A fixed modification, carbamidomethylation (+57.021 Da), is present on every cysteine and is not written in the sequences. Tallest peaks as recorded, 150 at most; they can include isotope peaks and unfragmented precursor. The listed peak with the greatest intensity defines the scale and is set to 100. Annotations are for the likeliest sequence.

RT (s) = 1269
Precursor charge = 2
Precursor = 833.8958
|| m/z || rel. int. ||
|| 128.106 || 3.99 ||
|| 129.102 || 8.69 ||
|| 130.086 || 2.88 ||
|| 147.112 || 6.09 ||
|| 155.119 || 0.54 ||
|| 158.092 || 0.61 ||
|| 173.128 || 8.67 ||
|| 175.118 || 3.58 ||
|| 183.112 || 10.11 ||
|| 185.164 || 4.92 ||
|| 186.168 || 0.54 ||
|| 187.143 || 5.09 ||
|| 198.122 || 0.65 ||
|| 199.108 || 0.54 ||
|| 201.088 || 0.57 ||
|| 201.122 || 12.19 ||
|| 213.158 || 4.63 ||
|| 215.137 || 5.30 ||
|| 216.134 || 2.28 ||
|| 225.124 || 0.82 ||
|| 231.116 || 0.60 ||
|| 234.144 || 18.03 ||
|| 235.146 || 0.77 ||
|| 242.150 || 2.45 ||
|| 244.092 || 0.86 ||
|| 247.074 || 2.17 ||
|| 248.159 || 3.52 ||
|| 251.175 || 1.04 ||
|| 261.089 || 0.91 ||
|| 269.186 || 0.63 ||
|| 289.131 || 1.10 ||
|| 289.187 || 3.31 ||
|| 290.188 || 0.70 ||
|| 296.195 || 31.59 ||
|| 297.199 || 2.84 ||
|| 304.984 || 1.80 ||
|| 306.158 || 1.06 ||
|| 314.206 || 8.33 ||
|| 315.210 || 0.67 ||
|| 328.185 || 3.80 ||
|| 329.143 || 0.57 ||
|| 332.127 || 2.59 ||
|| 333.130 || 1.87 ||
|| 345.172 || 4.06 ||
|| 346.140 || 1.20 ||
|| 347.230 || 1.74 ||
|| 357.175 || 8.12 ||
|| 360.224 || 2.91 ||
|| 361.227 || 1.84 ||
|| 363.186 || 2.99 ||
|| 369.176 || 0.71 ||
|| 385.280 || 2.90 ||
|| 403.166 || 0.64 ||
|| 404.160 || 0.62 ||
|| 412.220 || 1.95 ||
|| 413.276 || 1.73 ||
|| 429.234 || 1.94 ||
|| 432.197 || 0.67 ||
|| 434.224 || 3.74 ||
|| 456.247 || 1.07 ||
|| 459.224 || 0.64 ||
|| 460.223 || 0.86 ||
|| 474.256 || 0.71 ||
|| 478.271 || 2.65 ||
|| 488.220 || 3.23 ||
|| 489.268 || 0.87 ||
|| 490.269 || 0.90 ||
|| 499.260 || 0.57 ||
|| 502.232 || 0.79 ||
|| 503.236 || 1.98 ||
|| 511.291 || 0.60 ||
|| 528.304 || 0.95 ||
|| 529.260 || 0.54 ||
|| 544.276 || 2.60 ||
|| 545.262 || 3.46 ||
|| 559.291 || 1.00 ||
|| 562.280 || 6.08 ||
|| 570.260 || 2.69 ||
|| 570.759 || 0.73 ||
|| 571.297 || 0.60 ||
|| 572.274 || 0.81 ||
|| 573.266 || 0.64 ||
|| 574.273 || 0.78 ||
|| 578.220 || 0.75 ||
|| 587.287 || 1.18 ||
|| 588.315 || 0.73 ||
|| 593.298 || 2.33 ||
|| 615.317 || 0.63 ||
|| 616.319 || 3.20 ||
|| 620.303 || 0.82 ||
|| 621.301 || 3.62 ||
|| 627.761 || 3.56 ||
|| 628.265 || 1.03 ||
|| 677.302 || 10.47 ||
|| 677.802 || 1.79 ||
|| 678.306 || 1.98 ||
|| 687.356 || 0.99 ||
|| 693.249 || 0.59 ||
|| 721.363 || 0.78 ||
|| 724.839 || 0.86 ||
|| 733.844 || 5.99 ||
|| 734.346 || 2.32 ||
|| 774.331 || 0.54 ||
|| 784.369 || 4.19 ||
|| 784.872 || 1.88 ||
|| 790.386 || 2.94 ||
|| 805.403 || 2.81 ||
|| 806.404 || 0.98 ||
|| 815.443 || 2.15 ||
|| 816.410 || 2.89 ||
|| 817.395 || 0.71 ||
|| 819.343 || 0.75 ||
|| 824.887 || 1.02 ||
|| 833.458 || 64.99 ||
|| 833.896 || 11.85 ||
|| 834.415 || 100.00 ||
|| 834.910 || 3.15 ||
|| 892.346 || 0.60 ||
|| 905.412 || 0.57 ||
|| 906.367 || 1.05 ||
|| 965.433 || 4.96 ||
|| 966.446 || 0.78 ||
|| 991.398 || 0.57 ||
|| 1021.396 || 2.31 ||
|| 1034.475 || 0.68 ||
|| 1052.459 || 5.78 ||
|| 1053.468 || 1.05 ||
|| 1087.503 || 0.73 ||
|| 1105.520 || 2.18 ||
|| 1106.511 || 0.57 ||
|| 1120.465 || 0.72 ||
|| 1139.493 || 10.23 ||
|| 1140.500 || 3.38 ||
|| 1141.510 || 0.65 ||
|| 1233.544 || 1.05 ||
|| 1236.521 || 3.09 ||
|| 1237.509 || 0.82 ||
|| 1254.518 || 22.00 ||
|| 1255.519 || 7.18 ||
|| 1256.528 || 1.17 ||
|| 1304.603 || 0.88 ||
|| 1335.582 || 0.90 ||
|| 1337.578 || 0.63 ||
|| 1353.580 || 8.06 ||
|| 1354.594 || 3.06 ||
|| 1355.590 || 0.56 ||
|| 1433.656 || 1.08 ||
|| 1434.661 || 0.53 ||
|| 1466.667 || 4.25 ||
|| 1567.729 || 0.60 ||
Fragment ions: y(1) +K 147.112; y(2) +S 234.144; y(3) +E 363.186; y(4) +A 434.224; y(5) +Q 562.280; y(6) +D 677.302; y(7) +K 805.403; y(8) +C 965.433; y(9) +S 1052.459; y(10) +S 1139.493; y(10)(2+) 570.260; y(11) +D 1254.518; y(11)(2+) 627.761; y(12) +V 1353.580; y(13) +L 1466.667; y(13)(2+) 733.844; y(14) +T 1567.729; y(14)(2+) 784.369; b(2) +VT 201.122; b(3) +L 314.206; b(4) +V 413.276; b(5) +D 528.304; b(10) 1105.520; b(12) +QA 1304.603; b(13) +E 1433.656; y(1)-18 129.102; y(1)-17 130.086; y(2)-18 216.134; y(3)-18 345.172; y(5)-18 544.276; y(5)-17 545.262; y(9)-18 1034.475; y(11)-18 1236.521; y(11)-17 1237.509; y(12)-18 1335.582; y(13)-18(2+) 724.839; b(2)-18 183.112; b(3)-18 296.195; b(10)-18 1087.503; a(2) 173.128; a(4) 385.280; precursor-18(2+) 824.887; precursor(2+) 833.896; int(LV-28) 185.164; int(TL-28) 187.143; int(AE) 201.088; int(LV) 213.158; int(TL) 215.137; int(DQ) 244.092; int(CK) 289.131; int(LVD) 328.185; int(QAE) 329.143; int(CKD) 404.160; int(TLVD) 429.234; int(LV-28) 13C 186.168; y(2) 13C 235.146; b(3)-18 13C 297.199; b(3) 13C 315.210; y(10)(2+) 13C 570.759; y(11)(2+) 13C 628.265; y(6) 13C 678.306; y(13)(2+) 13C 734.346; y(14)(2+) 13C 784.872; y(7) 13C 806.404; y(9) 13C 1053.468; y(10) 13C 1140.500; y(10) 13C2 1141.510; y(11) 13C 1255.519; y(11) 13C2 1256.528; y(12) 13C 1354.594; y(12) 13C2 1355.590; b(13) 13C 1434.661
Best match: VTLVDSSCKDQAESK [0.99]
Modifications: only the fixed ones
Chemical formula: C67H115N19O28S
Share of listed intensity explained: 53%
Bonds covered: 14 of 14
Taxon: Mus musculus
Neutral mass: 1665.777 Da

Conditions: Derived from Mus musculus. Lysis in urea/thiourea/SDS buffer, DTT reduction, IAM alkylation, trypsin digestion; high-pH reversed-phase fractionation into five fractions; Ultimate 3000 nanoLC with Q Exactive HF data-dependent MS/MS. Sample details: material: male germ cells; fraction: fraction 1. Proteins were subjected to digestion with trypsin. MS instrument: Q Exactive HF | fragmentation: HCD.